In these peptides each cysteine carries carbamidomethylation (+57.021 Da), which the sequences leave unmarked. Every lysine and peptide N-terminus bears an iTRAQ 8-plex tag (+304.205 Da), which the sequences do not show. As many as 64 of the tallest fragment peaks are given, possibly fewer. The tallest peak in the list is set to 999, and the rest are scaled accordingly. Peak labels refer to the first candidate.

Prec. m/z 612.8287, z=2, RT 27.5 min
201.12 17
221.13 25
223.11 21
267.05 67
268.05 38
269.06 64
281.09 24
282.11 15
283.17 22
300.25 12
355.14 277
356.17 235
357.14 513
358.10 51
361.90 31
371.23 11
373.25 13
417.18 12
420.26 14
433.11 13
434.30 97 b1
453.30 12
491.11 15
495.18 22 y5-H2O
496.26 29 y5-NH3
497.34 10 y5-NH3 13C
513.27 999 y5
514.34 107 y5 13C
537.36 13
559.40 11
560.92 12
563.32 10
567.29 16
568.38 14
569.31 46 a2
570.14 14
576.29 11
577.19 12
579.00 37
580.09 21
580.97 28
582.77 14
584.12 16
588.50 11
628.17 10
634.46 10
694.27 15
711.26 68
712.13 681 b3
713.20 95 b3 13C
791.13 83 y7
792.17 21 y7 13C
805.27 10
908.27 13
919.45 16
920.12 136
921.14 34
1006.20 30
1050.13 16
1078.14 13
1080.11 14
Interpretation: EYDPVAAR
Posterior probability: 99%
Mods: only the fixed ones; Chemical formula: C47[13C]7H85N14[15N]O17; Precursor error: -2.0 ppm; Backbone bonds with an ion: 2 of 7; Source protein: Microtubule-associated protein RP/EB family member 1 (Mapre1, Q66HR2); Position in protein: 123-130; Neutral mass: 1223.643 Da; Order not fixed by the main ion series: Y2-D3, P4-R8

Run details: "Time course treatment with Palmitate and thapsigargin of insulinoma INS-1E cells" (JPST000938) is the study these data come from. Species sampled: Rattus rattus. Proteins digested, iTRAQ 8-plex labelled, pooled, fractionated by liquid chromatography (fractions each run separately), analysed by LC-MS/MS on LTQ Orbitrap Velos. Sample conditions: material: INS-1E insulinoma cells; strain: INS-1E. The proteins had been digested by trypsin. The instrument was LTQ Orbitrap Velos, and the fragmentation method was CID. Expect fragment mass errors of up to 0.5 m/z.